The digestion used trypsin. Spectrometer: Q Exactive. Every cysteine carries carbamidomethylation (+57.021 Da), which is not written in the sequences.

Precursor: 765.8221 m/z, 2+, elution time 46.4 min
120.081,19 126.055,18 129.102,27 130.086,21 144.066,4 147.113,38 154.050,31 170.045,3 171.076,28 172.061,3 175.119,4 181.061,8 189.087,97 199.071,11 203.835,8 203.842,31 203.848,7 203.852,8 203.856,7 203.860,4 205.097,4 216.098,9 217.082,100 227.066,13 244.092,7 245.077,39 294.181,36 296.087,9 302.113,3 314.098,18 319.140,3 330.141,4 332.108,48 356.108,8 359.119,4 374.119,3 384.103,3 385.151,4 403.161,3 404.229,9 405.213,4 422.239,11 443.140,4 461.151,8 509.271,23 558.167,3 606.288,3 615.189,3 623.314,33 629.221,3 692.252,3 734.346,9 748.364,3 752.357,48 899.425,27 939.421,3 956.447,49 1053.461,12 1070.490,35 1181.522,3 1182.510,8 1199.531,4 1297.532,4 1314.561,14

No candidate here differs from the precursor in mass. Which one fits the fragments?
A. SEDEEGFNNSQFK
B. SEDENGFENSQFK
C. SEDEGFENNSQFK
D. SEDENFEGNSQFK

The answer is SEDENGFENSQFK, option B.

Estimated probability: 99%
Peak labels: {"120.081": "F immonium", "129.102": "y1-H2O+", "130.086": "y1-NH3+", "147.113": "y1+", "189.087": "a2+", "199.071": "b2-H2O+", "205.097": "int. GF", "216.098": "int. SQ", "217.082": "b2+", "227.066": "int. ED-H2O", "244.092": "int. EN", "245.077": "int. ED", "294.181": "y2+", "314.098": "b3-H2O+", "319.140": "int. NGF", "330.141": "int. NSQ", "332.108": "b3+", "356.108": "int. EDE-H2O", "359.119": "int. DEN", "374.119": "int. EDE", "404.229": "y3-H2O+", "405.213": "y3-NH3+", "422.239": "y3+", "443.140": "b4-H2O+", "461.151": "b4+", "509.271": "y4+", "558.167": "b5-NH3+", "606.288": "y5-NH3+", "615.189": "b6-NH3+", "623.314": "y5+", "734.346": "y6-H2O+", "752.357": "y6+", "899.425": "y7+", "939.421": "y8-NH3+", "956.447": "y8+", "1053.461": "y9-NH3+", "1070.490": "y9+", "1181.522": "y10-H2O+", "1182.510": "y10-NH3+", "1199.531": "y10+", "1297.532": "y11-NH3+", "1314.561": "y11+"}